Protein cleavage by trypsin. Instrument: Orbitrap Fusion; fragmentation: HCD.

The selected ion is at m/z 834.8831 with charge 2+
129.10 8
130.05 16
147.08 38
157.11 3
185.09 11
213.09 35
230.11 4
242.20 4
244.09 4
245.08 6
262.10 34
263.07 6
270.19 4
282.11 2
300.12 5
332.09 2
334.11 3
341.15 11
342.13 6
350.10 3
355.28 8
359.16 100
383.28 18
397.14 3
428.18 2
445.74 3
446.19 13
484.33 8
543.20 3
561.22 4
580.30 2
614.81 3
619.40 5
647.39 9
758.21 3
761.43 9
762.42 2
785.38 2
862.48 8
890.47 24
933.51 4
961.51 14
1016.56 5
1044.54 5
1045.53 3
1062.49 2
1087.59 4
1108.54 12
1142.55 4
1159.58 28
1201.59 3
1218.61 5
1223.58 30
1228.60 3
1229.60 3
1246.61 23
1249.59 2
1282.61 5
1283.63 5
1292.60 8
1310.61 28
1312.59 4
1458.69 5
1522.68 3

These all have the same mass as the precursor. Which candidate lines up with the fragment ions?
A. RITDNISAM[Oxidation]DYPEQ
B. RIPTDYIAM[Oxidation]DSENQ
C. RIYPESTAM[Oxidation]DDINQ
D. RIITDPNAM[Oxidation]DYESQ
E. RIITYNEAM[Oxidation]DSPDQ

The answer is RIITYNEAM[Oxidation]DSPDQ, option E. Matched b and y ion counts: 3 for A, 3 for B, 3 for C, 5 for D and 17 for E.

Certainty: secure, 99%
Fragment assignments:
130.05	y1-NH3+
147.08	y1+
185.09	internal-SP
213.09	internal-PD
242.20	a2+
244.09	y2-H2O+
245.08	y2-NH3+
262.10	y2+
263.07	internal-M[Oxidation]D
270.19	b2+
282.11	internal-DSP-H2O
300.12	internal-DSP
332.09	internal-M[Oxidation]DS-H2O
334.11	internal-AM[Oxidation]D
341.15	y3-H2O+
342.13	y3-NH3+
350.10	internal-M[Oxidation]DS
355.28	a3+
359.16	y3+
383.28	b3+
428.18	y4-H2O+
445.74	b7++
446.19	y4+
484.33	b4+
543.20	y5-H2O+
561.22	y5+
619.40	a5+
647.39	b5+
761.43	b6+
862.48	a7+
890.47	b7+
933.51	a8+
961.51	b8+
1044.54	b9-CH4SO+
1108.54	b9+
1159.58	b10-CH4SO+
1223.58	b10+
1246.61	b11-CH4SO+
1282.61	a11+
1292.60	b11-H2O+
1310.61	b11+
1458.69	b13-CH4SO+
1522.68	b13+